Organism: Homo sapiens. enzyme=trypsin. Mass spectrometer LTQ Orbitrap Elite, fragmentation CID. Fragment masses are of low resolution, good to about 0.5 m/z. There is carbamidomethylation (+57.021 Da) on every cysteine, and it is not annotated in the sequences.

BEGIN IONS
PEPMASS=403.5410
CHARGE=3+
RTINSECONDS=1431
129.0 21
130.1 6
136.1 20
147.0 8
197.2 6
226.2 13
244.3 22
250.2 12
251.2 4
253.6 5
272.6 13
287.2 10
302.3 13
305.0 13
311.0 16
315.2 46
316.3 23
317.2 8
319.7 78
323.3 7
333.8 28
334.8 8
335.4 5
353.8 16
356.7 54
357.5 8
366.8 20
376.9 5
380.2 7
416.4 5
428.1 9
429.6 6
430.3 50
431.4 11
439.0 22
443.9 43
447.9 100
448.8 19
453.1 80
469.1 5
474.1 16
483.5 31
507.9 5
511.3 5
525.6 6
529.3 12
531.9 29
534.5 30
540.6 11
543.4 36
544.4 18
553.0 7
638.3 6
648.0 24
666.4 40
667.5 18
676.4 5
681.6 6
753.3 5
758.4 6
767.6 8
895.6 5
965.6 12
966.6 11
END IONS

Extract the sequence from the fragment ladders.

Precursor (3+) at m/z 403.5410: neutral mass 1207.601 Da.

The y series is read from the C-terminus and starts from water plus a proton (19.018):
y1 147.0: +128.0 = K/Q
y2 244.3: +97.3 = P
y3 315.2: +70.9 = A
y4 430.3: +115.1 = D
y5 543.4: +113.1 = L/I
y7 767.6: +224.2 = possibly H + S (order not shown)
How far from the last y ion to MH+? 441.0 = a stretch of undetermined residues

Stepping through the b ions from the N-terminus, beginning from a proton (1.007):
b? 529.3: +528.3 = a stretch of undetermined residues
b? 666.4: +137.1 = H
b? 965.6: +299.2 = possibly L/I + W (order not shown)
MH+ less water exceeds the last b ion by 225.0, corresponding to possibly K/Q + P (order not shown)

b 529.3 plus y 767.6 differs from the neutral mass plus two protons by 87.3 = S

Together the steps give {441.0}SHLDAP(K/Q), with each open stretch written as its mass. Each L may be isoleucine.

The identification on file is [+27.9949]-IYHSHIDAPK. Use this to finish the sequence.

[+27.9949]-IYH accounts for the 441.0 gap (calc. 441.201).
The peptide's calculated mass is 1207.599 Da.

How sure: 90%
Annotation: 147.0 -> y1, 244.3 -> y2, 315.2 -> y3, 430.3 -> y4, 543.4 -> y5, 272.6 -> y5++, 767.6 -> y7, 453.1 -> y8++, 302.3 -> y8+++, 534.5 -> y9++, 356.7 -> y9+++, 529.3 -> b4, 666.4 -> b5, 333.8 -> b5++, 447.9 -> b7++, 965.6 -> b8, 483.5 -> b8++, 531.9 -> b9++, 226.2 -> y2-H2O, 443.9 -> y8-H2O++, 287.2 -> b2-H2O, 511.3 -> b4-H2O, 439.0 -> b7-H2O++, 136.1 -> imm. Y, 431.4 -> y4 iso1, 544.4 -> y5 iso1, 667.5 -> b5 iso1